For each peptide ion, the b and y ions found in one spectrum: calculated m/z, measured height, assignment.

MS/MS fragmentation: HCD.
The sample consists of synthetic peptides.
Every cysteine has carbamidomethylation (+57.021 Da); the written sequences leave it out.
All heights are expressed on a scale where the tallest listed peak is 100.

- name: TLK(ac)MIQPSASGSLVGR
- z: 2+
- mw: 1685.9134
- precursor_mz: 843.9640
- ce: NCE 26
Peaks
• 232.140 | 5 "y2"
• 331.209 | 2 "y3"
• 385.245 | 31 "b3"
• 516.285 | 20 "b4"
• 588.346 | 2 "y6"
• 629.369 | 13 "b5"
• 675.378 | 4 "y7"
• 736.898 | 10 "y14²⁺"
• 746.416 | 2 "y8"
• 757.428 | 9 "b6"
• 833.448 | 3 "y9"
• 930.500 | 100 "y10"
• 1058.559 | 43 "y11"
• 1171.643 | 24 "y12"
• 1302.683 | 21 "y13"
• 1472.789 | 2 "y14"
$$$$

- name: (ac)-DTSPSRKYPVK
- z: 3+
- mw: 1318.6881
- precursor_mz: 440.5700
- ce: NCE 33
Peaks
• 147.113 | 38 "y1"
• 246.181 | 5 "y2"
• 259.092 | 10 "b2"
• 343.234 | 23 "y3"
• 439.266 | 5 "y7²⁺"
• 487.793 | 100 "y8²⁺"
• 506.297 | 4 "y4"
• 531.309 | 42 "y9²⁺"
• 581.833 | 33 "y10²⁺"
• 877.525 | 2 "y7"
• 974.578 | 8 "y8"
$$$$

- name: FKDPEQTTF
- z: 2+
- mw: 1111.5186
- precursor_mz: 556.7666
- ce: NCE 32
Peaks
• 166.086 | 100 "y1"
• 267.134 | 62 "y2"
• 276.171 | 27 "b2"
• 373.179 | 13 "b6²⁺"
• 391.198 | 32 "b3"
• 617.293 | 9 "b5"
• 745.352 | 24 "b6"
• 846.399 | 15 "b7"
• 947.447 | 14 "b8"
• 965.457 | 11 "y8"
$$$$

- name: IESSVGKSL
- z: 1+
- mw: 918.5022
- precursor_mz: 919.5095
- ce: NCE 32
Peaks
• 219.134 | 7 "y2"
• 243.134 | 53 "b2"
• 330.166 | 21 "b3"
• 347.229 | 40 "y3"
• 404.250 | 100 "y4"
• 417.198 | 34 "b4"
• 503.319 | 27 "y5"
• 516.266 | 21 "b5"
• 573.288 | 9 "b6"
• 590.351 | 17 "y6"
• 677.383 | 41 "y7"
• 701.383 | 28 "b7"
• 788.415 | 82 "b8"
• 806.425 | 19 "y8"
$$$$

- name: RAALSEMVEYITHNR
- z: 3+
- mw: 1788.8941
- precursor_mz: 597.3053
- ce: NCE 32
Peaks
• 175.119 | 8 "y1"
• 213.614 | 7 "y3²⁺"
• 264.138 | 12 "y4²⁺"
• 289.162 | 14 "y2"
• 314.674 | 2 "b6²⁺"
• 320.680 | 8 "y5²⁺"
• 380.195 | 8 "b7²⁺"
• 402.212 | 17 "y6²⁺"
• 412.267 | 8 "b4"
• 426.221 | 26 "y3"
• 429.729 | 10 "b8²⁺"
• 466.733 | 8 "y7²⁺"
• 494.250 | 8 "b9²⁺"
• 499.299 | 8 "b5"
• 516.267 | 7 "y8²⁺"
• 527.268 | 92 "y4"
• 575.782 | 1 "b10²⁺"
• 581.787 | 2 "y9²⁺"
• 628.341 | 100 "b6"
• 640.353 | 56 "y5"
• 682.848 | 1 "b12²⁺"
• 759.382 | 95 "b7"
• 803.416 | 64 "y6"
• 817.404 | 2 "y14²⁺"
• 858.450 | 31 "b8"
• 932.458 | 65 "y7"
• 987.493 | 55 "b9"
• 1031.527 | 17 "y8"
• 1150.556 | 17 "b10"
• 1162.567 | 2 "y9"
• 1263.640 | 3 "b11"
• 1364.688 | 2 "b12"
$$$$

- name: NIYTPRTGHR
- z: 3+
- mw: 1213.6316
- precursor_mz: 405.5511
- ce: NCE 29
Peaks
• 175.119 | 19 "y1"
• 228.134 | 4 "b2"
• 312.178 | 1 "y2"
• 362.204 | 24 "y6²⁺"
• 369.199 | 1 "y3"
• 412.728 | 29 "y7²⁺"
• 470.247 | 3 "y4"
• 494.260 | 100 "y8²⁺"
• 550.802 | 8 "y9²⁺"
$$$$

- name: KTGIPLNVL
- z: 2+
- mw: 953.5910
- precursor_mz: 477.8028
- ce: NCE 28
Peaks
• 132.102 | 23 "y1"
• 230.150 | 2 "b2"
• 231.170 | 13 "y2"
• 249.158 | 6 "b5²⁺"
• 305.700 | 2 "b6²⁺"
• 345.213 | 2 "y3"
• 362.721 | 12 "b7²⁺"
• 400.255 | 35 "b4"
• 412.255 | 5 "b8²⁺"
• 497.308 | 8 "b5"
• 555.350 | 18 "y5"
• 610.392 | 22 "b6"
• 724.435 | 100 "b7"
• 823.504 | 31 "b8"
$$$$

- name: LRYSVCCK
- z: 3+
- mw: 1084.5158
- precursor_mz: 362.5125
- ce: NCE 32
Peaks
• 147.113 | 17 "y1"
• 234.091 | 4 "y3²⁺"
• 260.648 | 3 "b4²⁺"
• 270.192 | 43 "b2"
• 307.143 | 56 "y2"
• 433.256 | 19 "b3"
• 467.174 | 100 "y3"
• 486.723 | 9 "y7²⁺"
• 520.288 | 88 "b4"
• 566.242 | 11 "y4"
• 619.356 | 5 "b5"
• 653.275 | 3 "y5"
$$$$